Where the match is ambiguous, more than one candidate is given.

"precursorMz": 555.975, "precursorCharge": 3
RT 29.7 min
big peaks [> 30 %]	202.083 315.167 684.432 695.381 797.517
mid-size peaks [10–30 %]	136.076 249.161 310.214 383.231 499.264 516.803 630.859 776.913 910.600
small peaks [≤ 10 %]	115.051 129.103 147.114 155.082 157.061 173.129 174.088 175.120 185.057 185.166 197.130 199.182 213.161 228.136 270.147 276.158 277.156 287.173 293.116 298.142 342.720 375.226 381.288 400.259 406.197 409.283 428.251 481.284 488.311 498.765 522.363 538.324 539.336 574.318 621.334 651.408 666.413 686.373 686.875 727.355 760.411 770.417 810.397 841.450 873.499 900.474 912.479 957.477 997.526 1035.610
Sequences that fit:
#1 LYELDAALRPVSYR, probability 0.99
Chemical formula: C76H120N20O22; Bonds covered: 8 of 13; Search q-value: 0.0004; Protein: 2,3-bisphosphoglycerate-dependent phosphoglycerate mutase (gpmA, Q727C0); Protein positions: 213-226; Organism: Nitratidesulfovibrio vulgaris; Precursor neutral mass: 1664.903 Da
Interpreted peaks: y1+ (175.120) | y5+ (621.334) | y8++ (481.284) | y9++ (516.803) | y10++ (574.318) | y11++ (630.859) | y12++ (695.381) | y13++ (776.913) | b2+ (277.156) | b3+ (406.197) | y6-NH3+ (760.411) | y7-NH3+ (873.499) | y12-H2O++ (686.373) | a2+ (249.161) | immonium Y (136.076) | y12-H2O++ isotope (686.875)
Further peaks fit a co-eluting peptide: SNIIPVLVEK, 2+, precursor 556.34. Ions: y1+ (147.114) | b2+ (202.083) | y2+ (276.158) | b3+ (315.167) | y3+ (375.226) | b4+ (428.251) | y4+ (488.311) | y6+ (684.432) | y7+ (797.517) | y8+ (910.600)

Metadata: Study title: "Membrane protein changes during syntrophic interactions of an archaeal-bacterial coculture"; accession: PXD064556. The study covers Nitratidesulfovibrio vulgaris str. Hildenborough and Methanococcus maripaludis S2. The digestion used trypsin. Spectra from Orbitrap Exploris 480, fragmentation method HCD.